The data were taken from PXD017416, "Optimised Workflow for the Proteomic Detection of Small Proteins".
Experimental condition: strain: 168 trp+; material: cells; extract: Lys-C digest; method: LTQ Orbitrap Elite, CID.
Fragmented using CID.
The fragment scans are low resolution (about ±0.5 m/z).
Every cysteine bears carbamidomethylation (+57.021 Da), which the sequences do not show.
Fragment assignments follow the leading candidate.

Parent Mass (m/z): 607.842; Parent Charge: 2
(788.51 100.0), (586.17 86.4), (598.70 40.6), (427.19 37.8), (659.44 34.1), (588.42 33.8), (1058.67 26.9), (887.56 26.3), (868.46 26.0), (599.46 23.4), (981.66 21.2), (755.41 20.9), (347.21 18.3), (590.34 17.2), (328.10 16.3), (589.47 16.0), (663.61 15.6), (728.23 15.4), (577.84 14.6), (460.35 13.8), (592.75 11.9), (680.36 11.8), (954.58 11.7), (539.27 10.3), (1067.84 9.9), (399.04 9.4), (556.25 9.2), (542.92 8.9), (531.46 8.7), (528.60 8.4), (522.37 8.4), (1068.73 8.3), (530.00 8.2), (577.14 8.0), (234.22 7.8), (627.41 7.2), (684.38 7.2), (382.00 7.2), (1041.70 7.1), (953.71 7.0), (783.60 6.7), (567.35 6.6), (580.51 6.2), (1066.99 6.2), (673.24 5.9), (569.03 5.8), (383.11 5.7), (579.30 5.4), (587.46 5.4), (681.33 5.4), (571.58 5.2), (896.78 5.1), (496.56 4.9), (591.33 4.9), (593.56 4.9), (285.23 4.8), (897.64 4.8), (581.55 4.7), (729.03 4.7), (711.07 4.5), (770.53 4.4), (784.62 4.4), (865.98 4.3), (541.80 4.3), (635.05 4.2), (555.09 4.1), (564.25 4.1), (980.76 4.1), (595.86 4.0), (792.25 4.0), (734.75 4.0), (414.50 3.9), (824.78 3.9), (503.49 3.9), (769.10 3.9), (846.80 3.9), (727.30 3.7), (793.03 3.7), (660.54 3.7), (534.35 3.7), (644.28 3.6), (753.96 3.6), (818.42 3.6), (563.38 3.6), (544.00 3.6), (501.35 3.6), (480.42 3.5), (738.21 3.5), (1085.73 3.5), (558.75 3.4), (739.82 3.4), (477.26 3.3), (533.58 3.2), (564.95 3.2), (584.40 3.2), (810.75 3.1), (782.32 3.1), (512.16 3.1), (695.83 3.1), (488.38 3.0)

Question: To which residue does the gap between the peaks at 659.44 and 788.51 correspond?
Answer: The step is 129.07; glutamate (E) has residue mass 129.04 and matches it.

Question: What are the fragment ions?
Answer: 234.22 = y_2 +SK; 347.21 = y_3 +L; 460.35 = y_4 +I; 531.46 = y_5 +A; 588.42 = y_6 +G; 659.44 = y_7 +A; 788.51 = y_8 +E; 887.56 = y_9 +V; 1058.67 = y_11 +GN; 530.00 = y_11²⁺; 328.10 = b_3 +[+43.0058]-LGN; 427.19 = b_4 +V; 556.25 = b_5 +E; 627.41 = b_6 +A; 684.38 = b_7 +G; 755.41 = b_8 +A; 868.46 = b_9 +I; 981.66 = b_10 +L; 770.53 = y_8-H2O; 539.27 = b_5-NH3; 598.70 = precursor-H2O²⁺; 589.47 = y_6 isotope; 660.54 = y_7 isotope

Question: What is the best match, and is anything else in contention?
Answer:
1. [+43.0058]-LGNVEAGAILSK: 90%

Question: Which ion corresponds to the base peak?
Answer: m/z 788.51 represents y_8, namely the last 8 residues (EAGAILSK), charge 1+.

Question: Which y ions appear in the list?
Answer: y2, y3, y4, y5, y6, y7, y8, y9 and y11.

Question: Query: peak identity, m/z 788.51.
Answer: m/z 788.51 is assigned as y_8, that is, the last 8 residues (EAGAILSK), charge 1+.

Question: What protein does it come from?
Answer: Alanine--tRNA ligase (alaS, O34526), residues 755 to 766.